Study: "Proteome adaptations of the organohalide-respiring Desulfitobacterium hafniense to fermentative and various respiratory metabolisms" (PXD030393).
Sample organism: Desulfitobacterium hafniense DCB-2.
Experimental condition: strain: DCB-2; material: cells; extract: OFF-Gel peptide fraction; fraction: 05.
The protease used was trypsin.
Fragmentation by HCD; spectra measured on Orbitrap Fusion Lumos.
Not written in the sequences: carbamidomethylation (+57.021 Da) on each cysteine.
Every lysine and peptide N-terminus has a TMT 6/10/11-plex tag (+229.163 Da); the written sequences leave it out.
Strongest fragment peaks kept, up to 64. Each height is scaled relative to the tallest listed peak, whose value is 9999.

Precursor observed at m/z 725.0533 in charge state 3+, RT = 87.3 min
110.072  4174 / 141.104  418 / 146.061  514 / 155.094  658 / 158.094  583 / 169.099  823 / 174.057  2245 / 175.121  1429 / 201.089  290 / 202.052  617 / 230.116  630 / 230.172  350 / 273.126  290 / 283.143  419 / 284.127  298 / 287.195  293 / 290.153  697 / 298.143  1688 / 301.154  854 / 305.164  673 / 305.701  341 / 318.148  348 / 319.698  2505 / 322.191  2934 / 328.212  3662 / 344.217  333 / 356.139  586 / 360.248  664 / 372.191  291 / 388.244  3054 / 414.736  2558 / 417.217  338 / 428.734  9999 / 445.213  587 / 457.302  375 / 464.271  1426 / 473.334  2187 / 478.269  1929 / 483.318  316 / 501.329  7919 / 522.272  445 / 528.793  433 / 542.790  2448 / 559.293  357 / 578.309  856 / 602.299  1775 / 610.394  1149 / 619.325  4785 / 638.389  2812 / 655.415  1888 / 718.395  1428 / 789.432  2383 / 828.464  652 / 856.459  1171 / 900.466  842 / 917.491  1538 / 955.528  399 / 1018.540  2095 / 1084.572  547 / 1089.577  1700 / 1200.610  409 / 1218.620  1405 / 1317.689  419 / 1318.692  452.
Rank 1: GTIHW[+31.9898]VEATQAVPAEFR
Conf.: fairly confident
Elemental formula: C95[13C]4H150N25[15N]O29; Theoretical neutral mass: 2172.1167 Da; Precursor error: +9.8 ppm; Explained intensity: 82%; Cleavages seen: 15 of 16; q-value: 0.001; Species: Desulfitobacterium hafniense
Ions assigned: H immonium = 110.072; internal PA-CO = 141.104; y1-NH3+ = 158.094; internal PA = 169.099; y1+ = 175.121; internal EA = 201.089; internal TQ = 230.116; whole tag = 230.172; internal ATQ-H2O = 283.143; b1+ = 287.195; internal W[+31.9898]V-CO = 290.153; internal PAE = 298.143; internal ATQ = 301.154; y2-NH3+ = 305.164; internal W[+31.9898]V = 318.148; b4++ = 319.698; y2+ = 322.191; internal HW[+31.9898] = 356.139; a2+ = 360.248; internal ATQA = 372.191; b2+ = 388.244; b5++ = 428.734; internal PAEF = 445.213; a3+ = 473.334; b6++ = 478.269; b3-H2O+ = 483.318; b3+ = 501.329; y4+ = 522.272; b7++ = 542.790; b8++ = 578.309; y5-NH3+ = 602.299; a4+ = 610.394; y5+ = 619.325; b4+ = 638.389; y6+ = 718.395; y7+ = 789.432; a5+ = 828.464; b5+ = 856.459; y8-NH3+ = 900.466; y8+ = 917.491; b6+ = 955.528; y9+ = 1018.540; b7+ = 1084.572; y10+ = 1089.577; y11-H2O+ = 1200.610; y11+ = 1218.620; y12+ = 1317.689; y12+ isotope = 1318.692